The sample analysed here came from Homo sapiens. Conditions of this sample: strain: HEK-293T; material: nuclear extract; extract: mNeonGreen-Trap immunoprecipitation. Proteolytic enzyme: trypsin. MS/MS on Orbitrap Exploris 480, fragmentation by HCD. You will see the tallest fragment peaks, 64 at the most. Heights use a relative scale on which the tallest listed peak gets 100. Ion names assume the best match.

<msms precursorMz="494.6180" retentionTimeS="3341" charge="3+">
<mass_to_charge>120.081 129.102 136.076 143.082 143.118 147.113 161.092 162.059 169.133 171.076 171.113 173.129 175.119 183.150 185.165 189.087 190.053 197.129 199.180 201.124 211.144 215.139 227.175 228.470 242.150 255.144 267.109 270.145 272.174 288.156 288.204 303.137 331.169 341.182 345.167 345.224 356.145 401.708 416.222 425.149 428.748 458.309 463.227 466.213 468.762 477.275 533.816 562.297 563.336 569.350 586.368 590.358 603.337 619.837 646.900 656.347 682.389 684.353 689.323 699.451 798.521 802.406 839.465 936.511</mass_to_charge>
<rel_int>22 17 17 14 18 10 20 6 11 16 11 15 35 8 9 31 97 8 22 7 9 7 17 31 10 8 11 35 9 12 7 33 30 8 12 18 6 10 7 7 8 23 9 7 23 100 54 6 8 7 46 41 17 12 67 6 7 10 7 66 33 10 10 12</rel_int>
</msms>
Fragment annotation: y1 (175.12) | y2 (272.17) | y5 (603.34) | y7++ (428.75) | y8++ (477.28) | y9++ (533.82) | y10++ (590.36) | y11++ (646.90) | b1 (190.05) | b2 (303.14) | b3 (416.22) | y2-NH3 (255.14) | y7-NH3 (839.47) | y8-NH3 (936.51) | y8-NH3++ (468.76) | a1 (162.06) | internal LP-CO (183.15) | internal LL-CO (199.18) | internal LP (211.14) | internal LL (227.18)
Top hit: (ac)-M(ox)LLLPPRPPHPR (confidence 0.99)
Modifications: acetylation on the N-terminus and oxidation on M1; Elemental formula: C68H112N20O15S; Precursor mass error: -1.0 ppm; Intensity explained: 46%; Backbone bonds with an ion: 8 of 11; Protein: Zinc finger protein 580 (ZNF580, Q9UK33); Location: 1-12; Organism: Homo sapiens; Measured neutral mass: 1480.832 Da; Order not shown by the fragments: P6-R7, P8-H10
Likely interfering peptide: STVLQLGIR, charge 2, m/z 493.80; its peaks: b2 (189.09) | b3 (288.16) | y2 (288.20) | y3 (345.22) | y4 (458.31) | y5 (586.37) | y6 (699.45) | y7 (798.52)